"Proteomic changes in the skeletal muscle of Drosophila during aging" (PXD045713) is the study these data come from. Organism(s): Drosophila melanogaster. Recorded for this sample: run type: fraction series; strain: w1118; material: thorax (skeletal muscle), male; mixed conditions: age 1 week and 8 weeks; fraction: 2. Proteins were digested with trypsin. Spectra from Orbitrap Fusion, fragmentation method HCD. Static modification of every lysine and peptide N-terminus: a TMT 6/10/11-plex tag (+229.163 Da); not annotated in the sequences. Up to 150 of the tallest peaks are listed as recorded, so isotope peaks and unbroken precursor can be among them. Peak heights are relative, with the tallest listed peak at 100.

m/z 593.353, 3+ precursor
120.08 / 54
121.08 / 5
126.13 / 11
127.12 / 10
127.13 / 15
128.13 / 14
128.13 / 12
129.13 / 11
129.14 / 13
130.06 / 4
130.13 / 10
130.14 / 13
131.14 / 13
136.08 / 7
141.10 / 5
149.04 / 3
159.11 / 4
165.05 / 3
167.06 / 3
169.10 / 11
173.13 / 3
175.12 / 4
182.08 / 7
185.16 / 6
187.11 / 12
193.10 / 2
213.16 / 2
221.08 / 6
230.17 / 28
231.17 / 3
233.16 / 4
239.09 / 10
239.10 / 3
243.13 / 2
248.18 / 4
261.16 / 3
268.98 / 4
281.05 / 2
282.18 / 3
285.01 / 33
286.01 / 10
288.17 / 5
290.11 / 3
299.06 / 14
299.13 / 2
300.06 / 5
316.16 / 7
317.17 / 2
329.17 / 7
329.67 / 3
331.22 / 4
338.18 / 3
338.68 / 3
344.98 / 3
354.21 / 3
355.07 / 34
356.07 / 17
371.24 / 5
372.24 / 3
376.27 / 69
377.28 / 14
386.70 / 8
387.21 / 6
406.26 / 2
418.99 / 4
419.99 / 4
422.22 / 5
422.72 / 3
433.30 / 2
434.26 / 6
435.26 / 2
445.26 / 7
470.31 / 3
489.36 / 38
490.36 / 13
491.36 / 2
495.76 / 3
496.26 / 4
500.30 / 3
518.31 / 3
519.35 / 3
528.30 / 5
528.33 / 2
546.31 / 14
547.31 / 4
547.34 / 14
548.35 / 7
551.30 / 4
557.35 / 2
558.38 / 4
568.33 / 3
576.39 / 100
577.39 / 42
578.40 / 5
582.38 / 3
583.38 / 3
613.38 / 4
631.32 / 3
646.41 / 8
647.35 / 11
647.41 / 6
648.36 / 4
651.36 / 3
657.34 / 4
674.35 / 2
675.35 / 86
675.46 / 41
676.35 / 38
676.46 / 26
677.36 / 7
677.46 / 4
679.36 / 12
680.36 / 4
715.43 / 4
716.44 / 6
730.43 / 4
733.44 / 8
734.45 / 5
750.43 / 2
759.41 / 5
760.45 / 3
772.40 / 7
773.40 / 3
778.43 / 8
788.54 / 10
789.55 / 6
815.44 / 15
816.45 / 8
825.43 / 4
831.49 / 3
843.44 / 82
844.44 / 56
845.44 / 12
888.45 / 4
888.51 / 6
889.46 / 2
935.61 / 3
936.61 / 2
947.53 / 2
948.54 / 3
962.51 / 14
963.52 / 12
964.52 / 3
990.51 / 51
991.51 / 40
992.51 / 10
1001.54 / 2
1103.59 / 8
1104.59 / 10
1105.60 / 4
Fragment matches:
y1 376.27
y2 489.36
y3 576.39
y4 675.46
y5 788.54
y6 935.61
b1 331.22
b2 445.26
b3 546.31
b4 675.35
b5 772.40
b6 843.44
b7 990.51
b8 1103.59
y3-H2O 558.38
b3-H2O 528.30
b4-H2O 657.34
b6-H2O 825.43
a3 518.31
a4 647.35
a6 815.44
a7 962.51
PA-CO internal 141.10
VS-CO internal 159.11
PA internal 169.10
LV-CO internal 185.16
VS internal 187.11
LV internal 213.16
FL-CO internal 233.16
FL internal 261.16
PAF internal 316.16
imm. F 120.08
tag ion 230.17
reporter 126.13
reporter 127.12
reporter 127.13
reporter 128.13
reporter 128.13
reporter 129.13
reporter 129.14
reporter 130.13
reporter 130.14
reporter 131.14
imm. F isotope 121.08
tag ion isotope 231.17
PAF internal isotope 317.17
y1 isotope 377.28
y2 isotope 490.36
y2 2nd isotope 491.36
b3 isotope 547.31
y3 isotope 577.39
y3 2nd isotope 578.40
a4 isotope 648.36
b4 isotope 676.35
y4 isotope 676.46
b4 2nd isotope 677.36
y4 2nd isotope 677.46
b5 isotope 773.40
y5 isotope 789.55
a6 isotope 816.45
b6 isotope 844.44
b6 2nd isotope 845.44
y6 isotope 936.61
a7 isotope 963.52
a7 2nd isotope 964.52
b7 isotope 991.51
b7 2nd isotope 992.51
b8 isotope 1104.59
b8 2nd isotope 1105.60
Likeliest peptide: TNTEPAFLVSLK (99%)
PTMs: only the fixed ones | Elemental formula: C76[13C]8H138N16[15N]2O23 | Bond coverage: 11 of 11 | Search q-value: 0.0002 | Protein match: Protein Obscurin (Obsc, A8DYP0) | Taxon: Drosophila melanogaster